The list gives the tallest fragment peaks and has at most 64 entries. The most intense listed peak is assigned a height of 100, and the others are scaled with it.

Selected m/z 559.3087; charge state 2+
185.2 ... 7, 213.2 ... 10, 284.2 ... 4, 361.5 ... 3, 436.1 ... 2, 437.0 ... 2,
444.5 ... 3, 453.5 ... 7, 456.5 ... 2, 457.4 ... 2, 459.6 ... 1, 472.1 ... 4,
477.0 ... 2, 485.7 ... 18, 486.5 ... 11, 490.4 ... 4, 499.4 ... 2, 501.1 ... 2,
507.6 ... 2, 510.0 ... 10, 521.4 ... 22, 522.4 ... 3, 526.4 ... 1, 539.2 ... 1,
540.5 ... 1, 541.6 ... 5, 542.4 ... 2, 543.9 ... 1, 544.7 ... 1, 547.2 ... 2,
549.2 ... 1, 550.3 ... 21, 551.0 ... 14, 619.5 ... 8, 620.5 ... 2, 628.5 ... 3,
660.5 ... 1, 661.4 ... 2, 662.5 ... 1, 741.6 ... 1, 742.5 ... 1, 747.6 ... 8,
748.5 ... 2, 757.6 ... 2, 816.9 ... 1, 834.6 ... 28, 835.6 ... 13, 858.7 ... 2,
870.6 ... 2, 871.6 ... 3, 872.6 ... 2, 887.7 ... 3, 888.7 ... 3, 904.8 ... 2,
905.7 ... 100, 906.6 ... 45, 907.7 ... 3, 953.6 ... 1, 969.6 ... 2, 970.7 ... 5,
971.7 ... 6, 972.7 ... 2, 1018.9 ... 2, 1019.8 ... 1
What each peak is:
m/z 361.5: y3 +TLK
m/z 490.4: y4 +E
m/z 619.5: y5 +E
m/z 747.6: y6 +Q
m/z 834.6: y7 +S
m/z 905.7: y8 +A
m/z 453.5: y8^2
m/z 1018.9: y9 +L
m/z 510.0: y9^2
m/z 213.2: b2 +VL
m/z 284.2: b3 +A
m/z 499.4: b5 +SQ
m/z 628.5: b6 +E
m/z 757.6: b7 +E
m/z 971.7: b9 +TL
m/z 887.7: y8-H2O
m/z 185.2: a2
m/z 550.3: p-H2O^2
m/z 620.5: y5 isotope
m/z 748.5: y6 isotope
m/z 835.6: y7 isotope
m/z 906.6: y8 isotope
m/z 972.7: b9 isotope
m/z 1019.8: y9 isotope
Best match: VLASQEETLK (secure)
Mods: none | Chemical formula: C48H84N12O18 | Monoisotopic mass: 1116.6027 Da | Backbone bonds with an ion: 8 of 9 | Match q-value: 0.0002 | From protein: Uncharacterized protein (SELMODRAFT_425597, D8STM0) | Location: 716-725 | Order taken from the database: T8-L9

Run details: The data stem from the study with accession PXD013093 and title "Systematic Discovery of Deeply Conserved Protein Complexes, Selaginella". In terms of species, the sample is from Selaginella moellendorffii. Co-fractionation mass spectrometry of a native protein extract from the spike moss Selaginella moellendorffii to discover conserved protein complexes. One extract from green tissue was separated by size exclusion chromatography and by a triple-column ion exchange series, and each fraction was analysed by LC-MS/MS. Conditions of this sample: run type: fraction series; material: green tissue; extract: native protein extract, size exclusion chromatography; fraction: SEC fraction 05. For digestion, trypsin was used. Analysis was carried out on Orbitrap Fusion Lumos. The fragment scans are low resolution (about ±0.5 m/z).